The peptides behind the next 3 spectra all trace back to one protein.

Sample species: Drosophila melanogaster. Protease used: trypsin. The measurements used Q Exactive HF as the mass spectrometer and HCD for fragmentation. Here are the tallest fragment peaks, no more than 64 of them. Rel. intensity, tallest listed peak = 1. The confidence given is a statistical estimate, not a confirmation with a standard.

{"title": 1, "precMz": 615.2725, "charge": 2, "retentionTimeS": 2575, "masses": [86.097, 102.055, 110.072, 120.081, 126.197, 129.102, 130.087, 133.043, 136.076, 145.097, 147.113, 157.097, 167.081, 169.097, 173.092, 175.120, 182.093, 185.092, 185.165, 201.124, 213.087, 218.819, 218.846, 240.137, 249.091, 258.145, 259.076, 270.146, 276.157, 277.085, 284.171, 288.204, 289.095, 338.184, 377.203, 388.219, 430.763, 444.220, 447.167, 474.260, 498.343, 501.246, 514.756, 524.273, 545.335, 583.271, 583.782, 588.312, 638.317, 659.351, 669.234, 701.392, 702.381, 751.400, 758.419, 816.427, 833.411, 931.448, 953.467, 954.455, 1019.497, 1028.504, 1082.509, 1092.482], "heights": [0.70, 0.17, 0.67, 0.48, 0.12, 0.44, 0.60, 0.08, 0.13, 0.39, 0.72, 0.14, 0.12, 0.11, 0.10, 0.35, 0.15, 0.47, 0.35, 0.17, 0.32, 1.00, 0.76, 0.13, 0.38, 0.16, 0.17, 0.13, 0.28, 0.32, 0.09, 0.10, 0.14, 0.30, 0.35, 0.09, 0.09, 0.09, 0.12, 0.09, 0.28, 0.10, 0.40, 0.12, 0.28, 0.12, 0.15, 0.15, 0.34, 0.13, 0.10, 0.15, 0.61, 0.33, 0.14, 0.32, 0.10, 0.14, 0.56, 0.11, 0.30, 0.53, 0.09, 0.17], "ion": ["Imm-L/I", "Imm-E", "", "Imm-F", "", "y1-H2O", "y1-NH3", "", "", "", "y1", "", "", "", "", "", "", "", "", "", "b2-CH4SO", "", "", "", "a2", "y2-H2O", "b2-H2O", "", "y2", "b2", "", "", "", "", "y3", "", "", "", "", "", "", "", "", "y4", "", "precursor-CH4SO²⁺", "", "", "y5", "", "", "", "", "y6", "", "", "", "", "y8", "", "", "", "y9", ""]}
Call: M[Oxidation]ESDLNFTEK
Probability correct: 0.99

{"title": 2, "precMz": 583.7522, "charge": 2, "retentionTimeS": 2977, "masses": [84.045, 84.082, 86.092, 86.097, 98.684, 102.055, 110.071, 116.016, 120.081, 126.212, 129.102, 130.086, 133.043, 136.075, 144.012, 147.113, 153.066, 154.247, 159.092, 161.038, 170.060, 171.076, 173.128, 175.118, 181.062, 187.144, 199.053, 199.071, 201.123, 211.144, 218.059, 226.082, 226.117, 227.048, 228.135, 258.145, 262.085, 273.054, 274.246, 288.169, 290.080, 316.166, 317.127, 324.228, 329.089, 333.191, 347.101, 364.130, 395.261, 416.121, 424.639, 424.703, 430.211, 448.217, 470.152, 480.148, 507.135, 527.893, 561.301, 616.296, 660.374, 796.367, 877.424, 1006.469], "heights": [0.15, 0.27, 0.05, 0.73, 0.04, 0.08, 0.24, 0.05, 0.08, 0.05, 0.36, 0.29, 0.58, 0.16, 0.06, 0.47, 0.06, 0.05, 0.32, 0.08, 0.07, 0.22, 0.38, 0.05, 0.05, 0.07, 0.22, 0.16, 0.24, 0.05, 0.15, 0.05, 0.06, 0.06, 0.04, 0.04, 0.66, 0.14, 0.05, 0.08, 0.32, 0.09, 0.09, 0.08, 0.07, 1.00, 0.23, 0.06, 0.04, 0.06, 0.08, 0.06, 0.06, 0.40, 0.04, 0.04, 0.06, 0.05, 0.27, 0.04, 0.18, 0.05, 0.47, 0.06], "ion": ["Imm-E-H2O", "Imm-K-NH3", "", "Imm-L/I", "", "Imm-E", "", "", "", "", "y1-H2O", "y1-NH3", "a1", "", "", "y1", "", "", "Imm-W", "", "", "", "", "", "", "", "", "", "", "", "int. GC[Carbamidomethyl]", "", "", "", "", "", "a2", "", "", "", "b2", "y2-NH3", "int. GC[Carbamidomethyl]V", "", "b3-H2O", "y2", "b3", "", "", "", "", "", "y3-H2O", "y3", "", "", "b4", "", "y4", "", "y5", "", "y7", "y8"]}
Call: C[Carbamidomethyl]EGC[Carbamidomethyl]VIDWK
Probability correct: 0.99

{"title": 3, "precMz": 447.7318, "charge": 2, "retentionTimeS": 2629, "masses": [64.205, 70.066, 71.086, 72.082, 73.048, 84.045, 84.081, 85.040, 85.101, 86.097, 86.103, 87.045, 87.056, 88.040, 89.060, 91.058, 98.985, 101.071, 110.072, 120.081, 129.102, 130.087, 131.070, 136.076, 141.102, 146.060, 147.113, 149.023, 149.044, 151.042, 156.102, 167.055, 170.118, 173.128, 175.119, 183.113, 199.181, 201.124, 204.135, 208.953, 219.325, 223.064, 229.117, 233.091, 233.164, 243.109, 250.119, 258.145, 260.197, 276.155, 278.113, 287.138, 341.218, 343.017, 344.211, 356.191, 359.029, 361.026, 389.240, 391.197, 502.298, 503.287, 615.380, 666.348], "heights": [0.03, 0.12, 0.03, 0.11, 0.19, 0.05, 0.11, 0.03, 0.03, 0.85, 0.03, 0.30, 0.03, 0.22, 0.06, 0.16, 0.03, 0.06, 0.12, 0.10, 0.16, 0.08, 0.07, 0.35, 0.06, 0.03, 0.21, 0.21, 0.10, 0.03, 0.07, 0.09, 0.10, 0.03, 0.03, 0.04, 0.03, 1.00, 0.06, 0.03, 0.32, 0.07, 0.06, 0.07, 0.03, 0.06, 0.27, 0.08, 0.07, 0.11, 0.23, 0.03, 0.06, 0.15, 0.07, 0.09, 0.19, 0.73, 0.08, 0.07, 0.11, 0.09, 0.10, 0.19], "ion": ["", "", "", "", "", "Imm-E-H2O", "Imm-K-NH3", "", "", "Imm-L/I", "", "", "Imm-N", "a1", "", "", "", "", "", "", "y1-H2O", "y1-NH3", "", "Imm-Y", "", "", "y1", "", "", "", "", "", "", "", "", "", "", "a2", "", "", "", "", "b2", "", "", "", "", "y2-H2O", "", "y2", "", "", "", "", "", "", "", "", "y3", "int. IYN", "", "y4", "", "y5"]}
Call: DIYNIEK
Probability correct: 0.98

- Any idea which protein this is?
  AT14585p (mil, Q9VAZ1).

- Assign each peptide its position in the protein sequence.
  MESDLNFTEK (20-29), DIYNIEK (54-60), CEGCVIDWK (179-187).

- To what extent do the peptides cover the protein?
  Coverage = 26/283 residues = 9%.